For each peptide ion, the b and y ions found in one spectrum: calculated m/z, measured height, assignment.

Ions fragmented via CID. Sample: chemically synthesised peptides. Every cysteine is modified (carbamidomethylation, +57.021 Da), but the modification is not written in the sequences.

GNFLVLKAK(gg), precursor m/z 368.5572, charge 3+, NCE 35
172.072 : 18 [b2]
230.648 : 10 [y3++]
261.156 : 16 [y1]
287.190 : 27 [y4++]
319.140 : 10 [b3]
332.193 : 17 [y2]
336.724 : 73 [y5++]
386.739 : 28 [b7++]
393.266 : 18 [y6++]
422.258 : 1 [b8++]
432.224 : 5 [b4]
460.288 : 13 [y3]
466.800 : 100 [y7++]
523.821 : 1 [y8++]
531.293 : 3 [b5]
573.372 : 16 [y4]
644.377 : 2 [b6]
672.440 : 12 [y5]

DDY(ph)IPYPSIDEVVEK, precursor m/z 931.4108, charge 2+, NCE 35
276.155 : 1 [y2]
375.224 : 2 [y3]
416.227 : 1 [y7++]
474.292 : 48 [y4]
587.175 : 32 [b4]
589.801 : 2 [y10++]
603.335 : 2 [y5]
638.327 : 2 [y11++]
684.228 : 4 [b5]
718.362 : 4 [y6]
816.384 : 2 [y13++]
831.446 : 2 [y7]
847.291 : 31 [b6]
873.897 : 6 [y14++]
918.478 : 8 [y8]
944.344 : 2 [b7]
1015.531 : 46 [y9]
1031.376 : 2 [b8]
1144.460 : 3 [b9]
1178.594 : 4 [y10]
1259.487 : 2 [b10]
1275.647 : 100 [y11]
1388.731 : 3 [y12]
1487.598 : 1 [b12]
1586.666 : 2 [b13]
1715.709 : 1 [b14]

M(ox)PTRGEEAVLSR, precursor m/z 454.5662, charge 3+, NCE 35
175.119 : 3 [y1]
188.121 : 3 [y3++]
237.655 : 8 [y4++]
245.095 : 14 [b2]
251.626 : 2 [b4++]
262.151 : 26 [y2]
273.174 : 3 [y5++]
337.695 : 1 [y6++]
344.658 : 9 [b6++]
346.143 : 4 [b3]
375.235 : 100 [y3]
402.217 : 2 [y7++]
409.179 : 36 [b7++]
430.727 : 9 [y8++]
444.698 : 58 [b8++]
474.303 : 45 [y4]
494.232 : 22 [b9++]
508.778 : 6 [y9++]
545.341 : 23 [y5]
550.774 : 44 [b10++]
559.266 : 25 [b5]
594.290 : 3 [b11++]
607.828 : 35 [y11++]
674.383 : 9 [y6]
688.308 : 4 [b6]
817.351 : 5 [b7]
860.447 : 1 [y8]
888.388 : 8 [b8]
987.456 : 2 [b9]

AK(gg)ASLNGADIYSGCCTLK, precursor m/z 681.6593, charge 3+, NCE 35
260.197 : 6 [y2]
261.141 : 9 [y4++]
293.171 : 1 [b5++]
314.182 : 12 [b2]
341.157 : 12 [y5++]
350.193 : 1 [b6++]
361.245 : 8 [y3]
369.667 : 3 [y6++]
378.704 : 3 [b7++]
385.219 : 8 [b3]
413.183 : 9 [y7++]
414.222 : 9 [b8++]
471.736 : 28 [b9++]
472.251 : 12 [b4]
494.715 : 47 [y8++]
521.275 : 15 [y4]
528.278 : 56 [b10++]
551.257 : 15 [y9++]
585.336 : 16 [b5]
608.770 : 11 [y10++]
609.809 : 50 [b11++]
644.289 : 56 [y11++]
653.325 : 77 [b12++]
672.800 : 68 [y12++]
699.378 : 6 [b6]
729.821 : 9 [y13++]
738.327 : 80 [y6]
756.400 : 8 [b7]
761.851 : 13 [b14++]
786.363 : 25 [y14++]
825.359 : 100 [y7]
827.437 : 20 [b8]
829.879 : 7 [y15++]
841.867 : 18 [b15++]
865.398 : 20 [y16++]
892.391 : 20 [b16++]
942.464 : 32 [b9]
948.933 : 61 [b17++]
986.467 : 4 [y17++]
988.423 : 72 [y8]
1055.548 : 25 [b10]
1101.507 : 11 [y9]
1216.534 : 8 [y10]
1218.611 : 3 [b11]

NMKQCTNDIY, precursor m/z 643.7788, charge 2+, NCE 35
246.091 : 5 [b2]
295.165 : 5 [y2]
374.186 : 3 [b3]
410.192 : 1 [y3]
439.186 : 1 [b7++]
496.700 : 54 [b8++]
502.244 : 5 [b4]
521.237 : 1 [y8++]
524.235 : 2 [y4]
553.242 : 100 [b9++]
586.757 : 3 [y9++]
625.283 : 11 [y5]
662.275 : 5 [b5]
763.323 : 5 [b6]
785.313 : 3 [y6]
877.365 : 5 [b7]
913.372 : 5 [y7]
992.392 : 23 [b8]
1041.467 : 12 [y8]
1105.476 : 9 [b9]

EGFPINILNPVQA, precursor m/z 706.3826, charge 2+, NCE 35
218.114 : 11 [y2]
317.182 : 2 [y3]
334.140 : 13 [b3]
414.235 : 78 [y4]
431.193 : 1 [b4]
528.278 : 68 [y5]
544.277 : 36 [b5]
641.362 : 53 [y6]
658.320 : 31 [b6]
754.446 : 24 [y7]
771.404 : 51 [b7]
868.489 : 36 [y8]
884.488 : 80 [b8]
981.573 : 17 [y9]
998.531 : 100 [b9]
1078.625 : 21 [y10]
1194.652 : 64 [b11]

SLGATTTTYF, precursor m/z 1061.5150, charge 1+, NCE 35
430.230 : 4 [b5]
531.245 : 11 [y4]
632.293 : 22 [y5]
733.340 : 48 [y6]
861.399 : 41 [y8]
896.436 : 100 [b9]

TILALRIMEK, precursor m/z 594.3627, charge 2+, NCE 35
215.139 : 16 [b2]
276.155 : 11 [y2]
328.223 : 10 [b3]
391.268 : 2 [b7++]
399.260 : 6 [b4]
407.196 : 7 [y3]
430.755 : 6 [y7++]
456.789 : 3 [b8++]
487.297 : 100 [y8++]
512.344 : 2 [b5]
520.280 : 10 [y4]
521.310 : 4 [b9++]
543.839 : 11 [y9++]
668.445 : 12 [b6]
676.381 : 14 [y5]
781.529 : 11 [b7]
789.465 : 28 [y6]
860.502 : 40 [y7]
912.570 : 38 [b8]
973.586 : 75 [y8]
1041.613 : 42 [b9]

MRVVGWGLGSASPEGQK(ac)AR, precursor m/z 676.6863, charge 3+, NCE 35
243.646 : 2 [b4++]
246.156 : 3 [y2]
387.217 : 2 [b3]
393.708 : 1 [b7++]
414.222 : 60 [y7++]
416.262 : 8 [y3]
450.250 : 3 [b8++]
457.738 : 23 [y8++]
478.760 : 4 [b9++]
486.286 : 6 [b4]
493.257 : 5 [y9++]
522.276 : 5 [b10++]
536.773 : 4 [y10++]
543.307 : 6 [b5]
544.320 : 8 [y4]
557.795 : 21 [b11++]
565.283 : 6 [y11++]
601.342 : 100 [y5]
621.826 : 3 [y12++]
649.837 : 4 [b13++]
650.336 : 12 [y13++]
714.359 : 9 [b14++]
729.386 : 16 [b6]
730.384 : 13 [y6]
742.869 : 3 [b15++]
771.887 : 3 [y15++]
786.408 : 5 [b7]
806.899 : 3 [b16++]
821.421 : 2 [y16++]
827.437 : 84 [y7]
870.955 : 2 [y17++]
891.951 : 10 [b17++]
899.492 : 7 [b8]
914.469 : 31 [y8]
927.470 : 12 [b18++]
956.513 : 5 [b9]
985.506 : 4 [y9]
1043.546 : 5 [b10]
1072.538 : 1 [y10]
1114.583 : 9 [b11]
1129.560 : 2 [y11]
1201.615 : 15 [b12]

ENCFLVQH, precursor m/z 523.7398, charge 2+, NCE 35
156.077 : 19 [y1]
244.093 : 49 [b2]
284.135 : 16 [y2]
383.204 : 100 [y3]
402.197 : 20 [y6++]
404.123 : 40 [b3]
459.219 : 3 [y7++]
496.288 : 69 [y4]

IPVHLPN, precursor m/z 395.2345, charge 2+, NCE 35
133.061 : 2 [y1]
211.144 : 4 [b2]
230.114 : 34 [y2]
310.213 : 2 [b3]
329.208 : 13 [b6++]
338.692 : 100 [y6++]
343.198 : 7 [y3]
447.271 : 12 [b4]
480.257 : 2 [y4]
560.355 : 29 [b5]
579.325 : 14 [y5]
657.408 : 7 [b6]
676.378 : 39 [y6]

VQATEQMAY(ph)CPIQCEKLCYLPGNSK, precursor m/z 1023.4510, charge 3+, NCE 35
299.171 : 2 [b3]
348.188 : 1 [y3]
400.219 : 3 [b4]
405.209 : 3 [y4]
502.262 : 62 [y5]
526.266 : 1 [y9++]
529.262 : 5 [b5]
590.313 : 6 [y10++]
615.346 : 13 [y6]
654.834 : 3 [y11++]
657.320 : 6 [b6]
734.850 : 19 [y12++]
778.409 : 9 [y7]
788.361 : 10 [b7]
798.879 : 7 [y13++]
855.421 : 2 [y14++]
859.398 : 8 [b8]
903.948 : 14 [y15++]
938.440 : 10 [y8]
983.963 : 73 [y16++]
1051.524 : 7 [y9]
1065.957 : 3 [b17++]
1102.427 : 9 [b9]
1105.478 : 52 [y17++]
1140.996 : 100 [y18++]
1179.619 : 3 [y10]
1206.516 : 64 [y19++]
1227.504 : 2 [b19++]
1262.458 : 68 [b10]
1270.546 : 4 [y20++]
1284.046 : 1 [b20++]
1308.662 : 2 [y11]
1359.511 : 1 [b11]
1385.591 : 38 [y22++]
1421.109 : 72 [y23++]
1468.692 : 3 [y12]
1472.595 : 5 [b12]
1596.751 : 4 [y13]
1600.654 : 3 [b13]
1709.835 : 2 [y14]
1806.888 : 1 [y15]

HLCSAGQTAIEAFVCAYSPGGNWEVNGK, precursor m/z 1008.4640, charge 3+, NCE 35
318.177 : 6 [y3]
366.687 : 1 [y6++]
411.181 : 1 [b3]
417.246 : 8 [y4]
428.193 : 3 [b8++]
452.220 : 1 [y8++]
480.730 : 2 [y9++]
520.253 : 3 [b10++]
529.257 : 4 [y10++]
546.288 : 5 [y5]
572.773 : 4 [y11++]
620.293 : 5 [b12++]
626.271 : 2 [b6]
654.304 : 4 [y12++]
689.823 : 2 [y13++]
693.827 : 8 [b13++]
732.367 : 7 [y6]
743.361 : 11 [b14++]
754.330 : 5 [b7]
769.838 : 9 [y14++]
819.372 : 5 [y15++]
823.377 : 6 [b15++]
846.410 : 5 [y7]
855.378 : 13 [b8]
858.895 : 22 [b16++]
892.907 : 5 [y16++]
903.432 : 10 [y8]
926.415 : 14 [b9]
928.425 : 9 [y17++]
940.427 : 70 [b17++]
960.453 : 13 [y9]
983.943 : 98 [b18++]
992.947 : 11 [y18++]
1032.469 : 3 [b19++]
1039.499 : 9 [b10]
1049.489 : 3 [y19++]
1057.506 : 100 [y10]
1060.980 : 5 [b20++]
1085.007 : 6 [y20++]
1089.491 : 3 [b21++]
1135.531 : 5 [y21++]
1144.538 : 60 [y11]
1146.512 : 16 [b22++]
1168.542 : 6 [b11]
1199.560 : 20 [y22++]
1228.071 : 4 [y23++]
1239.579 : 19 [b12]
1263.589 : 2 [y24++]
1304.073 : 52 [b24++]
1307.106 : 3 [y25++]
1307.601 : 13 [y12]
1353.607 : 46 [b25++]
1378.639 : 8 [y13]
1386.647 : 5 [b13]
1410.629 : 16 [b26++]
1439.140 : 7 [b27++]
1485.715 : 9 [b14]
1538.669 : 5 [y14]
1637.738 : 3 [y15]
1645.746 : 2 [b15]
1716.783 : 2 [b16]
1784.806 : 1 [y16]
1879.847 : 3 [b17]
1966.879 : 1 [b18]